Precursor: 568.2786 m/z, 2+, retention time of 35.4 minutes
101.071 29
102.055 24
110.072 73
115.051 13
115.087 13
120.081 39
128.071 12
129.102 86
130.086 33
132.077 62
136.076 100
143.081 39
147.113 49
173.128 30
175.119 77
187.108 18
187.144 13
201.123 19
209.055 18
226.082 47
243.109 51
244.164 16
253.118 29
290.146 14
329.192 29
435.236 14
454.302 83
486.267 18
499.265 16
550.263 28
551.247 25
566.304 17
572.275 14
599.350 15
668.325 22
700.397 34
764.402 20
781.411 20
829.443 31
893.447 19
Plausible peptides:
1. NQETLDIM(ox)R | 90%
Molecular formula: C45H78N14O18S
Cleavages seen: 5 of 8
Peak annotations: 175.119 [y1], 435.236 [y3], 550.263 [y4], 764.402 [y6], 893.447 [y7], 243.109 [b2], 486.267 [y4-CH4SO], 599.350 [y5-CH4SO], 700.397 [y6-CH4SO], 829.443 [y7-CH4SO], 226.082 [b2-NH3], 101.071 [immonium Q], 102.055 [immonium E]

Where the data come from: Species sampled: Drosophila melanogaster. Enzymatic digestion was performed using trypsin. Spectra were acquired by HCD fragmentation; the instrument was Q Exactive.